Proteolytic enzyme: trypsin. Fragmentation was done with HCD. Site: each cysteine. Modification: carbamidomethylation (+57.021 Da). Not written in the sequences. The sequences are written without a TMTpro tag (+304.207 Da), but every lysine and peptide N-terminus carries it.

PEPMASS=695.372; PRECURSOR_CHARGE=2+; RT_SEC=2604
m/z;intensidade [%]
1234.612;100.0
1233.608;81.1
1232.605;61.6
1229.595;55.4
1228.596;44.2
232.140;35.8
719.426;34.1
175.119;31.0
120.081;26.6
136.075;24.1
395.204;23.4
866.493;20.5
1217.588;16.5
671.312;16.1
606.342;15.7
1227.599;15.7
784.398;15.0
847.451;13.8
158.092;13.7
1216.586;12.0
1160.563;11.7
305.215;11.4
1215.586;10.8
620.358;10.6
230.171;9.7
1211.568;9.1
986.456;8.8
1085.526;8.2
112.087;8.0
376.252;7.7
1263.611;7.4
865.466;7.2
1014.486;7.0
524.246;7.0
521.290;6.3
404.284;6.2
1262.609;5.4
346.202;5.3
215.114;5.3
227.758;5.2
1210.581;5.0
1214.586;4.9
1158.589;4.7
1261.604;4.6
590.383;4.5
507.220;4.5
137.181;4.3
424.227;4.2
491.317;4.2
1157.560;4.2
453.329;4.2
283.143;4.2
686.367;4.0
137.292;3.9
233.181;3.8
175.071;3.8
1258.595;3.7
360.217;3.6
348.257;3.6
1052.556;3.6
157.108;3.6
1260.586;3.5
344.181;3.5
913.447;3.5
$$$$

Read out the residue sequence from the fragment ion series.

The precursor, m/z 695.372 with charge state 2+, has neutral mass 1388.729 Da.

Take water plus a proton (19.018) as the start and read the y series from the C-terminus:
y1 175.119: +156.101 = R
y2 232.140: +57.021 = G
y4 524.246: +292.106 = possibly E + Y (order not shown)
y5 671.312: +147.066 = F
y6 784.398: +113.086 = L/I
y7 913.447: +129.049 = E
y8 1014.486: +101.039 = T
Subtracting the last y ion from MH+: 375.25 = A with the terminal +304.21

Series: b; read from: N-terminus; start: a proton (1.007):
b1 376.252: +375.245 = A with the terminal +304.21
b3 606.342: +230.090 = possibly E + T, or M + V (order not shown)
b4 719.426: +113.084 = L/I
b5 866.493: +147.067 = F
b7 1158.589: +292.096 = possibly E + Y (order not shown)
Taking water and the last b ion from MH+ leaves 213.14 = possibly G + R (order not shown)

These singly charged ions give only part of the sequence: ATELF[292.096 Da]GR. Any L could be I.

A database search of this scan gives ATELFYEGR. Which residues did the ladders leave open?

Gap 292.096 -> YE (292.106)
The peptide's calculated mass is 1388.726 Da.

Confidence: 99%
Peaks accounted for:
* 175.119 = y1
* 232.140 = y2
* 524.246 = y4
* 671.312 = y5
* 784.398 = y6
* 913.447 = y7
* 1014.486 = y8
* 376.252 = b1
* 606.342 = b3
* 719.426 = b4
* 866.493 = b5
* 1158.589 = b7
* 157.108 = y1-H2O
* 158.092 = y1-NH3
* 215.114 = y2-NH3
* 507.220 = y4-NH3
* 348.257 = a1
* 686.367 = precursor-H2O²⁺
* 344.181 = int TEL
* 112.087 = imm. R-NH3
* 120.081 = imm. F
* 136.075 = imm. Y
* 305.215 = intact tag